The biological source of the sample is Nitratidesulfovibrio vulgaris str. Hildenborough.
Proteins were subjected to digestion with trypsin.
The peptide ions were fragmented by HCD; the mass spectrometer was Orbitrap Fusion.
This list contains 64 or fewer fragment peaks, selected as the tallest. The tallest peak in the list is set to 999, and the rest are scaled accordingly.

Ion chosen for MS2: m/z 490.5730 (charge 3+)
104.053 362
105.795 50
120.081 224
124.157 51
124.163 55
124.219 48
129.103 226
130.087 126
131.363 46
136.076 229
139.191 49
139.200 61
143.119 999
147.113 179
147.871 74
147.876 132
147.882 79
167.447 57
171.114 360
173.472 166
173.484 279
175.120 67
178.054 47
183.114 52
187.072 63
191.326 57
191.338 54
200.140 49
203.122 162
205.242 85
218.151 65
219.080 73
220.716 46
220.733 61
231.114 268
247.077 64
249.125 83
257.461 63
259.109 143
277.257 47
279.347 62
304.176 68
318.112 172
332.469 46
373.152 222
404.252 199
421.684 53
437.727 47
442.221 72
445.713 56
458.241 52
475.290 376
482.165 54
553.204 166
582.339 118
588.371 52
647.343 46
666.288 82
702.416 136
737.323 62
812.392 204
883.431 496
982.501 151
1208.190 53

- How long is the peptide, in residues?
  The peptide is 14 residues long.

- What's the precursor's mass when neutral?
  Evaluating 3 × (m/z − 1.00728) gives 1468.697 Da.

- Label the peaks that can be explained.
  147.113: y1 | 218.151: y2 | 582.339: y5 | 812.392: y7 | 883.431: y8 | 442.221: y8²⁺ | 982.501: y9 | 171.114: b2 | 129.103: y1-H2O | 130.087: y1-NH3 | 200.140: y2-H2O | 143.119: a2 | 318.112: int ADM | 482.165: int DDHN | 104.053: imm. M

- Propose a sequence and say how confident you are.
  AVADMVADDHNIAK [very strong]

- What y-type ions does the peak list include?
  y1, y2, y5, y7, y8 and y9.

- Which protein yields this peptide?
  Glycosyl transferase, group 1 family protein (DVU_0561, Q72EL7), residues 146 to 159.

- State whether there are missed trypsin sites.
  No missed sites.